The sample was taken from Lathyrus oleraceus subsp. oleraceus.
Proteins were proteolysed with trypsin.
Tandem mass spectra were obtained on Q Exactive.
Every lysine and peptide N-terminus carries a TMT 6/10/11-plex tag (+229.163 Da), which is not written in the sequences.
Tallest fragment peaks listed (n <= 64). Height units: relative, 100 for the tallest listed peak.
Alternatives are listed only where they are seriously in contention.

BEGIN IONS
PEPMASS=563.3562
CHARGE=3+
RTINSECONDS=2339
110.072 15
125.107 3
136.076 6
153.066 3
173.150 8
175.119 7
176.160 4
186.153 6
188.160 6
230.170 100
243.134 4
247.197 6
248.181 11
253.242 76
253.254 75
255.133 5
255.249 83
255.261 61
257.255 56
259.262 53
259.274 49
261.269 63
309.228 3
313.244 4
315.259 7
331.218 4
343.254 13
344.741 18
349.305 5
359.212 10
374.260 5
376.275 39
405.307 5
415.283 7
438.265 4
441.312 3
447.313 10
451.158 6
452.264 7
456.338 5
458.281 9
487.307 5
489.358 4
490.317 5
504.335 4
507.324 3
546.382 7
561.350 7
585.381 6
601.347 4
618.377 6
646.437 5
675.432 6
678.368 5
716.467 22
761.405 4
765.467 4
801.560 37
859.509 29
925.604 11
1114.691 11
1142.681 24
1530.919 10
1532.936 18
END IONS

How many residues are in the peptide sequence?
It has 9 residues.

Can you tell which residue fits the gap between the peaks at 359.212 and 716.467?
Peak-to-peak difference 357.255; matches lysine (K) with a TMT 6/10/11-plex tag, residue mass 357.258.

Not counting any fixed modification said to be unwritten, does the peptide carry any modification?
No, there is none to report.

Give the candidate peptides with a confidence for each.
#1 EKIPSEVAK, 0.99

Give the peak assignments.
ion	m/z
y1	376.275
y2	447.313
y3	546.382
y6	859.509
b1	359.212
b2	716.467
b3^2	415.283
b5^2	507.324
b6	1142.681
a1	331.218
a3	801.560
a6	1114.691
cleaved tag	230.170

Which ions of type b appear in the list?
b1, b2, b3, b5 and b6.

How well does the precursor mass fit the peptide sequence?
The error is -1.2 ppm relative to the theoretical m/z of 563.3569.

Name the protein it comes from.
Heat shock 70 kDa protein, mitochondrial (KIW84_015644, A0A9D5H182, Pisum sativum), residues 602 to 610.